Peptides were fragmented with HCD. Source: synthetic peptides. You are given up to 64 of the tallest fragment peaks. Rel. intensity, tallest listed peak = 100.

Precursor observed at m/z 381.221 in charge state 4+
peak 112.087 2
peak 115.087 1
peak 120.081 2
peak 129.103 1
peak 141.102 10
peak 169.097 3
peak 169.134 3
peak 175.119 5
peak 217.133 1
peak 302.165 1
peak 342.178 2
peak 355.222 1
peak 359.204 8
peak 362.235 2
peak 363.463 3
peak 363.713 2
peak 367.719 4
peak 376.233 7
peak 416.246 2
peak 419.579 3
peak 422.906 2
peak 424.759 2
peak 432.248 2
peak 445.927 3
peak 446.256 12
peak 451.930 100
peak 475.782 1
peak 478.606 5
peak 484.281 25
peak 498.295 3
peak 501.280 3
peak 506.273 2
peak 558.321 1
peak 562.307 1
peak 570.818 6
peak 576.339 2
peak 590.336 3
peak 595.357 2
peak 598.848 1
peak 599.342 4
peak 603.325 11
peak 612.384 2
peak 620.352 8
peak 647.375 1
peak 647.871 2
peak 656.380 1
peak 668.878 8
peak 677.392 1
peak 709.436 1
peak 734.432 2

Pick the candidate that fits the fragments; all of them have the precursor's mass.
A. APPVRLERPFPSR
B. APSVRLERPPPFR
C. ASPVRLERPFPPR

Candidate A.

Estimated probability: 0.99
Identified fragments: y1 at 175.119, y3 at 359.204, y4 at 506.273, y5 at 603.325, y5^2+ at 302.165, y8^2+ at 501.280, y10^3+ at 419.579, y11^2+ at 677.392, y11^3+ at 451.930, y12^3+ at 484.281, y12^4+ at 363.463, b2 at 169.097, y3-NH3 at 342.178, y9-NH3^2+ at 570.818, y10-NH3^2+ at 620.352, y11-NH3^2+ at 668.878, a2 at 141.102, PVRLE internal at 595.357, immonium R-NH3 at 112.087, immonium F at 120.081, y12^4+ isotope at 363.713